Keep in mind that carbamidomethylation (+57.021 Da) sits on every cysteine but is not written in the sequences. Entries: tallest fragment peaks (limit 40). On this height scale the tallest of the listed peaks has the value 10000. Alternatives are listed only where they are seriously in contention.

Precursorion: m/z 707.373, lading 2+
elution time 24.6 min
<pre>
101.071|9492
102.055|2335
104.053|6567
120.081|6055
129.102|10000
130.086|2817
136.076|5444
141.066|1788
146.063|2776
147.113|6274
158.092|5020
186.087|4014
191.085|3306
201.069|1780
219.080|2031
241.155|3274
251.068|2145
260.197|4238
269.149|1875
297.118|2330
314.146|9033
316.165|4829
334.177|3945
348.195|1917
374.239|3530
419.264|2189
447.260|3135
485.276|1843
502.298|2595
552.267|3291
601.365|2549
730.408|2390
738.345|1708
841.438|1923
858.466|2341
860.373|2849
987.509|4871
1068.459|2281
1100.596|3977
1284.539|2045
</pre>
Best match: NAQLEQEVQNLK
Conf.: 99%
Runners-up: -
PTMs: none
Chemical formula: C59H100N18O22
Share of listed intensity explained: 56%
Backbone bonds with an ion: 10 of 11
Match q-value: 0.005
Measured neutral mass: 1412.731 Da
Order not fixed by the main ion series: N1-A2
Fragment annotation: imm Q 101.071, imm E 102.055, y1-H2O 129.102, y1-NH3 130.086, y1 147.113, a2 158.092, b2 186.087, y2 260.197, b3-NH3 297.118, b3 314.146, y3 374.239, y4-NH3 485.276, y4 502.298, y5 601.365, y6 730.408, y7-NH3 841.438, y7 858.466, y8 987.509, y9 1100.596

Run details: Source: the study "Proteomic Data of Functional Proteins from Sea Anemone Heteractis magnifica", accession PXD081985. Sample details: organism: Heteractis magnifica; material: tentacle tissue. The protein sample was treated with trypsin for digestion. For these measurements the instrument was Q Exactive and fragmentation was done by HCD.